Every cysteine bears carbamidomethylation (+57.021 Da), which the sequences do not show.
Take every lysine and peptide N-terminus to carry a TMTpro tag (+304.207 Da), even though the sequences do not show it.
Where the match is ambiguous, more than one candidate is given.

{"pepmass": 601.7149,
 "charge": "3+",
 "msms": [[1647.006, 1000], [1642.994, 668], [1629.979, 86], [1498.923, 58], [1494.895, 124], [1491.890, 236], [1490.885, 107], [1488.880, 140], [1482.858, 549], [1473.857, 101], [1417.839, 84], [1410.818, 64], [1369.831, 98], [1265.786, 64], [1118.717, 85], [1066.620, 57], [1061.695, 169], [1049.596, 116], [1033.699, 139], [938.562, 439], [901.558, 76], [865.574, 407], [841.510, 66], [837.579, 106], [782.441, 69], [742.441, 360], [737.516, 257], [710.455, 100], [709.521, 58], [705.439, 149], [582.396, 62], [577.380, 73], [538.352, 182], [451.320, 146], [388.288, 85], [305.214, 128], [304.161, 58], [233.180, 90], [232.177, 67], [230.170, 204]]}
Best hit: KQPVGFSK [very strong, 99%]
PTMs: only the fixed ones
Monoisotopic mass: 1802.1236 Da
Explained intensity: 39%
Backbone bonds with an ion: 7 of 7
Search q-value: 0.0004
From protein: ATP synthase mitochondrial F1 complex assembly factor 1 (ATPAF1, A0A9F2R4A2)
Protein positions: 153-160
Taxon: Python bivittatus
Precursor neutral mass: 1802.123 Da
Order taken from the database: none
Interpreted peaks: 938.562: y6, 865.574: b2, 742.441: y4, 737.516: b1, 538.352: y2, 1061.695: b4, 451.320: y1, 1033.699: a4, 305.214: whole tag, 1049.596: y7-17, 837.579: a2, 1118.717: b5, 841.510: y5, 1265.786: b6, 709.521: a1, 1066.620: y7

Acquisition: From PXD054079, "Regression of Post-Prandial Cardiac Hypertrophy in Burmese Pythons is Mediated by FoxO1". Derived from Python bivittatus. The sample was digested using trypsin. Acquisition was done on Q Exactive HF-X. Where isotope peaks gave a fragment's charge, it was converted to its singly charged m/z.